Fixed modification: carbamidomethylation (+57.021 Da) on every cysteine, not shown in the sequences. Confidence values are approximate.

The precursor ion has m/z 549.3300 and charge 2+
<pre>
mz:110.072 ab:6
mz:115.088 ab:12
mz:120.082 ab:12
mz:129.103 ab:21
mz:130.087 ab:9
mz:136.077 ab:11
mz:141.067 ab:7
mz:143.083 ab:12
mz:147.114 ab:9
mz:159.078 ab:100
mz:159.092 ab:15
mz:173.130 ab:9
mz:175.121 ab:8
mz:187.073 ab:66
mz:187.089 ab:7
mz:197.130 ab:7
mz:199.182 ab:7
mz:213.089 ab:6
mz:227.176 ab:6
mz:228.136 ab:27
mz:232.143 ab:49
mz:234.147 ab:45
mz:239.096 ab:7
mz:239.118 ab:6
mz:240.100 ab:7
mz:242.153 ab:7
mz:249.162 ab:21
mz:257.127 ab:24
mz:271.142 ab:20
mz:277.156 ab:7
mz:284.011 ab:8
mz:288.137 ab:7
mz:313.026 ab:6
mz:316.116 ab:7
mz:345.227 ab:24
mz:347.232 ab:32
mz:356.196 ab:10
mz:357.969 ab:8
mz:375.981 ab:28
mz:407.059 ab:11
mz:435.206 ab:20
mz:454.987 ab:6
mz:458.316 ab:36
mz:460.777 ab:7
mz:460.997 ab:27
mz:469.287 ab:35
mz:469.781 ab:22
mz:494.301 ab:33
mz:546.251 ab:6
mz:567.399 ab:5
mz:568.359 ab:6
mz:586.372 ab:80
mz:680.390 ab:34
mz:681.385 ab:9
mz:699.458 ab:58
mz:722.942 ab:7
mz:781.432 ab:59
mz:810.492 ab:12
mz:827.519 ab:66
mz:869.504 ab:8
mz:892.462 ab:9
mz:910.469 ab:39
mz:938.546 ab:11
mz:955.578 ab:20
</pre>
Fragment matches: 115.088 = a(1); 143.083 = b(1); 175.121 = y(1); 232.143 = y(2); 271.142 = b(2); 345.227 = y(3); 458.316 = y(4); 469.781 = y(8)-NH3++; 586.372 = y(5); 699.458 = y(6); 810.492 = y(7)-NH3; 827.519 = y(7); 938.546 = y(8)-NH3; 955.578 = y(8)
Putative peptide: (+43.01)-VQQIQLLGR
Posterior probability: 0.99
PTMs: carbamylation on the N-terminus | Theoretical neutral mass: 1096.6353 Da | Share of listed intensity explained: 33% | Protein: Golgi-associated PDZ and coiled-coil motif-containing protein (GOPC, Q9HD26)

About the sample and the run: The sample material stems from Homo sapiens. The digest was prepared with trypsin. Peptides were fragmented with HCD.